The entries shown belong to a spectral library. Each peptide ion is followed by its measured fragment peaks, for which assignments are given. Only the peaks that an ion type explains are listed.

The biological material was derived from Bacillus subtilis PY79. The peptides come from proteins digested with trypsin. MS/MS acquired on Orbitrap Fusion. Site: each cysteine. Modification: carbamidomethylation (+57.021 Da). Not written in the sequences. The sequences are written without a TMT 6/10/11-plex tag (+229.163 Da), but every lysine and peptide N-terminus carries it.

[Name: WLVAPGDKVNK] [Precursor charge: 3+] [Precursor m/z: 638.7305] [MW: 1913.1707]
#	Product m/z	Relative intensity	assignment
1	1914.1842	1000	p
2	1498.9397	185	y10
3	1385.8630	166	y9
4	1286.7876	349	y8
5	1215.7496	738	y7
6	1118.6908	96	y6
7	968.5439	98	b7
8	946.6484	399	y4
9	699.4420	224	b4
10	628.4047	311	b3
11	589.3892	74	y3
12	529.3353	327	b2
13	490.3210	105	y2
14	416.2514	283	b1
15	388.2563	108	a1
16	376.2771	144	y1
17	230.1709	746	cleaved tag
P(correct): 0.99

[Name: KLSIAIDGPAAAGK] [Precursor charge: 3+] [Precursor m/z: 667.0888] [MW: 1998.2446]
#	Product m/z	Relative intensity	assignment
1	1424.8926	81	b10
2	1353.8563	84	b9
3	1256.8024	406	b8
4	1199.7799	729	b7
5	1084.7520	185	b6
6	1056.7632	74	a6
7	971.6680	1000	b5
8	943.6738	178	a5
9	915.5136	190	y8
10	900.6326	540	b4
11	872.6369	407	a4
12	800.4857	291	y7
13	787.5477	615	b3
14	759.5503	107	a3
15	743.4652	202	y6
16	700.5154	117	b2
17	646.4111	182	y5
18	587.4301	87	b1
19	575.3735	352	y4
20	504.3362	421	y3
21	433.2986	356	y2
22	376.2768	122	y1
23	230.1706	403	cleaved tag
P(correct): 0.99

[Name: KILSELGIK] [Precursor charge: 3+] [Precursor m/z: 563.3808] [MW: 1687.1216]
#	Product m/z	Relative intensity	assignment
1	1688.1346	1000	p
2	1312.8577	47	b8
3	1199.7782	213	b7
4	1142.7546	85	b6
5	1101.7112	42	y8
6	1029.6743	254	b5
7	1001.6763	144	a5
8	988.6270	43	y7
9	900.6276	90	b4
10	875.5432	96	y6
11	813.5992	127	b3
12	788.5099	23	y5
13	785.6041	52	a3
14	700.5140	117	b2
15	672.5174	108	a2
16	659.4680	68	y4
17	587.4304	113	b1
18	559.4349	66	a1
19	546.3834	146	y3
20	489.3616	30	y2
21	376.2772	123	y1
22	230.1711	123	cleaved tag
P(correct): 0.99